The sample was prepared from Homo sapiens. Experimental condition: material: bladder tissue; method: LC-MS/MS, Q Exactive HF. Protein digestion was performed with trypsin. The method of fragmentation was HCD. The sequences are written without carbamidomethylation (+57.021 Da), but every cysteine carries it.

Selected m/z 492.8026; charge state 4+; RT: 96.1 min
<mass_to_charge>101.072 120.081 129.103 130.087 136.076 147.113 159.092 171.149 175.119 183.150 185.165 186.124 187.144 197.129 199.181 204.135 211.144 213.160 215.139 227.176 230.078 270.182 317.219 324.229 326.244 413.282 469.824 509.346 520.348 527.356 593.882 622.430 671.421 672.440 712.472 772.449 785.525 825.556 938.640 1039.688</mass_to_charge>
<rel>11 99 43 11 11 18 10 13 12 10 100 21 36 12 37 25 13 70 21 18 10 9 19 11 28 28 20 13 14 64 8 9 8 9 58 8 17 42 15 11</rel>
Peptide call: VLLVGADNFTLLGKPLLGK (prob. 99%)
PTMs: none; Formula: C93H158N22O24; Precursor error: -0.3 ppm; Share of listed intensity explained: 89%; Bonds covered: 12 of 18; Protein's organism: Homo sapiens
Peak annotations: 147.11: y1 +K, 204.14: y2 +G, 317.22: y3 +L, 527.36: y5 +PL, 712.47: y7 +GK, 825.56: y8 +L, 413.28: y8²⁺, 938.64: y9 +L, 469.82: y9²⁺, 1039.69: y10 +T, 520.35: y10²⁺, 593.88: y11²⁺ +F, 772.45: y15²⁺, 213.16: b2 +VL, 326.24: b3 +L, 129.10: y1-H2O, 130.09: y1-NH3, 186.12: y2-H2O, 185.17: a2, 183.15: int(PL-CO), 187.14: int(TL-CO), 197.13: int(TL-H2O), 199.18: int(LL-CO), 211.14: int(PL), 215.14: int(TL), 227.18: int(LL), 230.08: int(DN), 270.18: int(LVG), 324.23: int(PLL), 120.08: imm F